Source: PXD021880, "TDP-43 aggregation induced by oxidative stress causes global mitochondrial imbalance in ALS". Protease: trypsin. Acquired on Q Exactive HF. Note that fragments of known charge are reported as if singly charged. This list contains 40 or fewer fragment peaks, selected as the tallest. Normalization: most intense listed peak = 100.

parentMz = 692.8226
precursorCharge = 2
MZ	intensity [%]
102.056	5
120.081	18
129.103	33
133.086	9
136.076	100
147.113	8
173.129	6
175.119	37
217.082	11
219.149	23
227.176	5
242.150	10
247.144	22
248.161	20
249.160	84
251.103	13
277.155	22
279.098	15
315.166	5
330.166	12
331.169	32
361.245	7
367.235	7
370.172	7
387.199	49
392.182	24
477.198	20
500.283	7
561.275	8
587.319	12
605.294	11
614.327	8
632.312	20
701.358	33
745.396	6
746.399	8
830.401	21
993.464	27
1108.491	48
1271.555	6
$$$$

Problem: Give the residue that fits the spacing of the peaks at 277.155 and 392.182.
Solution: For a gap of 115.027, the match is aspartate (D), with residue mass 115.027.

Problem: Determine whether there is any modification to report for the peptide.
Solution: No, none to report.

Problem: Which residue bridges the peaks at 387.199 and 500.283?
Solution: Between the peaks lies a gap of 113.084, matching leucine or isoleucine (L/I), for which the residue mass is 113.084.

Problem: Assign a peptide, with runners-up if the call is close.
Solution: LYDYESNIPDR, probability 99%

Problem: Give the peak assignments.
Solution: 102.056 is E immonium | 136.076 is Y immonium | 175.119 is y1 | 217.082 is internal ES | 249.160 is a2 | 251.103 is internal YD-CO | 277.155 is b2 | 279.098 is internal YD | 315.166 is internal SNI | 370.172 is y3-NH3 | 387.199 is y3 | 392.182 is b3 | 500.283 is y4 | 614.327 is y5 | 701.358 is y6 | 830.401 is y7 | 993.464 is y8 | 1108.491 is y9 | 1271.555 is y10

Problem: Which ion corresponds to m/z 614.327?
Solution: m/z 614.327 is assigned as y5, that is, the last 5 residues (NIPDR), charge 1+.

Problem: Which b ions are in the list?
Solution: b2 and b3.

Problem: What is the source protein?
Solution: NKAP domain containing 1 (Nkapd1, E9PUQ3), residues 97 to 107.

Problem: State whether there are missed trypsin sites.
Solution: Zero.